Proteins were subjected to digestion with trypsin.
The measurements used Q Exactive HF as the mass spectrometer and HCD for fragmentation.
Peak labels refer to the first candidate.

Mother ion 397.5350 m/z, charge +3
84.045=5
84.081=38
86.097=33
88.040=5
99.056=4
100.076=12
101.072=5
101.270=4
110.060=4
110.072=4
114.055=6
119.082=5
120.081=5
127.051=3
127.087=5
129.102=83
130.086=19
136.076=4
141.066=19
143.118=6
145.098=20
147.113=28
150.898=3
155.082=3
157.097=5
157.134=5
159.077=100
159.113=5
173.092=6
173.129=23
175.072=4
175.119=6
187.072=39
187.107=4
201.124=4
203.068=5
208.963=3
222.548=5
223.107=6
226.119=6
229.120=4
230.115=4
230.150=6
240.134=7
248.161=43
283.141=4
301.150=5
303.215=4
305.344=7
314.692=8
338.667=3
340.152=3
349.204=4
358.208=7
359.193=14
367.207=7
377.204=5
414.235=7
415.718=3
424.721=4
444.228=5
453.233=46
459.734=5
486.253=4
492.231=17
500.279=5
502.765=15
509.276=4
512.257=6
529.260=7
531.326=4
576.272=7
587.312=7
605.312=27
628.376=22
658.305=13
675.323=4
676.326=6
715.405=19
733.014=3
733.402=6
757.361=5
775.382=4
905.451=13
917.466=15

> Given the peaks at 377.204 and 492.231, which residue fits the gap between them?
Taking the difference yields 115.027, in agreement with aspartate (D), residue mass 115.027.

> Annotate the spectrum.
| m/z | ion |
|---|---|
| 84.045 | imm(E-18) |
| 84.081 | imm(K-17) |
| 86.097 | imm(L/I) |
| 88.040 | a1 |
| 129.102 | y1-18 |
| 130.086 | y1-17 |
| 147.113 | y1 |
| 157.097 | internal VG |
| 159.077 | a2 |
| 187.072 | b2 |
| 201.124 | internal LD-28 |
| 229.120 | internal LD |
| 230.150 | y2-18 |
| 248.161 | y2 |
| 301.150 | internal GDK |
| 358.208 | y6-18^2+ |
| 359.193 | y3-18 |
| 367.207 | y6^2+ |
| 377.204 | y3 |
| 414.235 | internal GDKL |
| 415.718 | y7-18^2+ |
| 424.721 | y7^2+ |
| 444.228 | y8-18^2+ |
| 453.233 | y8^2+ |
| 486.253 | internal KLDE |
| 492.231 | y4 |
| 502.765 | y9^2+ |
| 587.312 | y5-18 |
| 605.312 | y5 |
| 715.405 | y6-18 |
| 733.402 | y6 |
| 905.451 | y8 |

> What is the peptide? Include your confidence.
DAVGDKLDETK
Confidence in the match: firm, 99%
Also possible: -

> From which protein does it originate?
Glucose-repressible protein (BJF96_g1474, A0A2J8DG17), residues 47 to 57.

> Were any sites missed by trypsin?
1, located after K6.

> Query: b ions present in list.
b2.